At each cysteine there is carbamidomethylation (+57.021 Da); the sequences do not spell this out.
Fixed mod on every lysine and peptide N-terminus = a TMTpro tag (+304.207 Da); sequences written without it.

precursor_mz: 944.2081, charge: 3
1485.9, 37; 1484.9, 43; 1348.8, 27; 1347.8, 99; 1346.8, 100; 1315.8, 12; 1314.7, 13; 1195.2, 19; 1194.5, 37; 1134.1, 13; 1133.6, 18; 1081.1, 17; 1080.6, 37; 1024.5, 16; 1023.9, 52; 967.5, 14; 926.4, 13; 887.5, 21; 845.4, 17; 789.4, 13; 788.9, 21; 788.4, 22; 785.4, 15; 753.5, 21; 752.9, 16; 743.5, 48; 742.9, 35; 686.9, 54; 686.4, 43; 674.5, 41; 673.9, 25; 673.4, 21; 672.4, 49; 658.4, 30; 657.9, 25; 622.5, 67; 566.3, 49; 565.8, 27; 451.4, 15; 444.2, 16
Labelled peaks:
y1	451.4
y2	566.3
y9	1346.8
y9 2+	673.9
b5	788.4
b6	887.5
b9 2+	622.5
b10	1314.7
b10 2+	658.4
b11 2+	686.4
b12	1484.9
b12 2+	742.9
y12-H2O 2+	785.4
y7-NH3 or b19 2+	1133.6
b10 isotope	1315.8
y9 isotope	1347.8
b12 isotope	1485.9
Ranked matches: {"GLAEIVNEIAGIPVEDVQLDK": 0.90}
Mods: only the fixed ones
Elemental formula: C114[13C]14H214N26[15N]4O40
Share of listed intensity explained: 51%
Bonds covered: 8 of 20
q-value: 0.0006
Protein's organism: Streptomyces formicae
Precursor neutral mass: 2829.602 Da
Cleavage: one end was not made by the enzyme

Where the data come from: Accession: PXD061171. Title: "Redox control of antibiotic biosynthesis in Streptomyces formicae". The sample was taken from Streptomyces formicae. Sample details: material: whole-cell biomass; medium: SFM agar; time: 5 days growth. Protein digestion was performed with trypsin. MS2 spectra: CID, acquired on Orbitrap Eclipse. Fragment tolerance: 0.5 m/z.